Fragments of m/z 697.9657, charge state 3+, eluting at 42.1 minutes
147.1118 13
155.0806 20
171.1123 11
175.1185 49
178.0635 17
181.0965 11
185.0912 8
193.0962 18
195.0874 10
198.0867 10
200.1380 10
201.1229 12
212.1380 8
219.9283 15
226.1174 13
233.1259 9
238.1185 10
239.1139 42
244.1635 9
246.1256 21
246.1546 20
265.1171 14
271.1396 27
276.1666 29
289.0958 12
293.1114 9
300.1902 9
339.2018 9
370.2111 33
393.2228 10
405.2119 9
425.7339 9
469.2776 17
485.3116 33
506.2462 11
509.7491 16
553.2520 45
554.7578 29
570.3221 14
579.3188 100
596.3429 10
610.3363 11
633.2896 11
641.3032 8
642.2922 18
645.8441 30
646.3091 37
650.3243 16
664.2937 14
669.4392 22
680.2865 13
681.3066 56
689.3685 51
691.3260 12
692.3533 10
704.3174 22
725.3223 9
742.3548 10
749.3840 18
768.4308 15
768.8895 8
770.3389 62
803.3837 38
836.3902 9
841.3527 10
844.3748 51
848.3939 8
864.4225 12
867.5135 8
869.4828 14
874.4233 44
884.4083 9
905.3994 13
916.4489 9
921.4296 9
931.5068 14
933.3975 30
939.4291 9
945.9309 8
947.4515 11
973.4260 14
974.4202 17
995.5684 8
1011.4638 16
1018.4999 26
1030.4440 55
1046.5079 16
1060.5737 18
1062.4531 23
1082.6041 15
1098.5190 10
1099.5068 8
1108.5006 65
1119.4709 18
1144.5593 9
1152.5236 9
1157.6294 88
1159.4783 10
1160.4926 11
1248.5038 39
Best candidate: [Carbamidomethyl]-SGGRPEEYEGEYQC[Carbamidomethyl]FAR (confidence 0.35); SGGRPE[Carbamidomethyl]EYEGEYQC[Carbamidomethyl]FAR (confidence 0.10)
Precursor neutral mass: 2090.875 Da
Assignments under the best match: y1+ (175.1185), y2+ (246.1546), y3+ (393.2228), y4+ (553.2520), b6+ (641.3032), y5-NH3+ (664.2937), y5+ (681.3066), b7+ (770.3389), y6+ (844.3748), b8+ (933.3975), y7+ (973.4260), y16++ (974.4202), y8+ (1030.4440), b9+ (1062.4531), b10+ (1119.4709), y9+ (1159.4783), b11+ (1248.5038)

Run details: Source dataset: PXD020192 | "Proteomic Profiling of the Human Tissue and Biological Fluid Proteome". The sample derives from Homo sapiens. Sample conditions: material: frontal cortex; clinical group: normal. Cleaved with trypsin. Recorded with HCD fragmentation (instrument: Q Exactive HF).